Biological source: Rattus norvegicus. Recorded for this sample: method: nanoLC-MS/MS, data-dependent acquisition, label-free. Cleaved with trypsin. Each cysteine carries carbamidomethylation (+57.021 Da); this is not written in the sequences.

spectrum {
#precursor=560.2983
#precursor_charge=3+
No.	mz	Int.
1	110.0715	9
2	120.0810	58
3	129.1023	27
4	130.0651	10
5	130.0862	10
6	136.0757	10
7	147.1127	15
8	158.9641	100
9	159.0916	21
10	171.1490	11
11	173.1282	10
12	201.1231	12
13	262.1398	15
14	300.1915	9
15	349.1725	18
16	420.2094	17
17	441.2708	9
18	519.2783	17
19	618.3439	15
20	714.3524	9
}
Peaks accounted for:
* 147.11 = y(1) +K
* 262.14 = y(2) +D
* 349.17 = y(3) +S
* 420.21 = y(4) +A
* 519.28 = y(5) +V
* 618.34 = y(6) +V
* 714.35 = b(6)
* 129.10 = y(1)-H2O
* 130.09 = y(1)-NH3
* 173.13 = int(SI-CO)
* 201.12 = int(SI)
* 300.19 = int(SIV)
* 120.08 = imm F
* 159.09 = imm W
Likeliest peptide: KLNGDWFSIVVASDK (0.99)
Modifications: none
Chemical formula: C77H119N19O23
Calculated mass: 1677.8726 Da
Matched intensity: 63%
Backbone bonds with an ion: 7 of 14
Specificity: one end was not made by the enzyme
Residues whose order the peaks leave open: K1-W6, F7-I9